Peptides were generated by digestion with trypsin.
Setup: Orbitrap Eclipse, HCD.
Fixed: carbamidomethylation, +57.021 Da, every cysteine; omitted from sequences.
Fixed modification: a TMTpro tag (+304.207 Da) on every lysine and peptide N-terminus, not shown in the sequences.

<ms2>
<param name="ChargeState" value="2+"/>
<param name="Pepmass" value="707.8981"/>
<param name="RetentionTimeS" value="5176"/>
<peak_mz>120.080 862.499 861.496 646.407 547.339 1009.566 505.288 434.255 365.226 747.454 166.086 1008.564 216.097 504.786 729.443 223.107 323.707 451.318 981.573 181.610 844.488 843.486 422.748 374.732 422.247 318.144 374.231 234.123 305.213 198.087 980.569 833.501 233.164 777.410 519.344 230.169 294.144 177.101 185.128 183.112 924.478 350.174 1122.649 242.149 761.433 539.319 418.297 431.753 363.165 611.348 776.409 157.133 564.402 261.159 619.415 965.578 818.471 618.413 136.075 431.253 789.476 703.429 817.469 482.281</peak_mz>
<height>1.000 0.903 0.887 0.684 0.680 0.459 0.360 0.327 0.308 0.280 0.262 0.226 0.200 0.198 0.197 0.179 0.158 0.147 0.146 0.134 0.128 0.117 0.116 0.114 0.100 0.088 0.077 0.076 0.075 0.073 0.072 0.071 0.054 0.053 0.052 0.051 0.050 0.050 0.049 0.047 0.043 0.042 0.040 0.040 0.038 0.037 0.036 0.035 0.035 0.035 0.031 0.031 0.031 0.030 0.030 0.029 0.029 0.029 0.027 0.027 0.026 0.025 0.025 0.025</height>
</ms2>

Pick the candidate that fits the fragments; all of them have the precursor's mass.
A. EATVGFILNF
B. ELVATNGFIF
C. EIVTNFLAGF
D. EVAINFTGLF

Candidate C.

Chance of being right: 99%
Marked peaks:
120.080: imm. F
157.133: int. LA-CO
166.086: y1
185.128: int. LA
198.087: int. TN-H2O
216.097: int. TN
223.107: y2
233.164: int. FL-CO
242.149: int. LAG
261.159: int. FL
294.144: y3
305.213: cleaved tag
363.165: int. TNF
434.255: b1
519.344: a2
547.339: b2
618.413: a3
646.407: b3
729.443: b4-H2O
747.454: b4
833.501: a5
843.486: b5-H2O
861.496: b5
862.499: b5 iso1
980.569: a6
1008.564: b6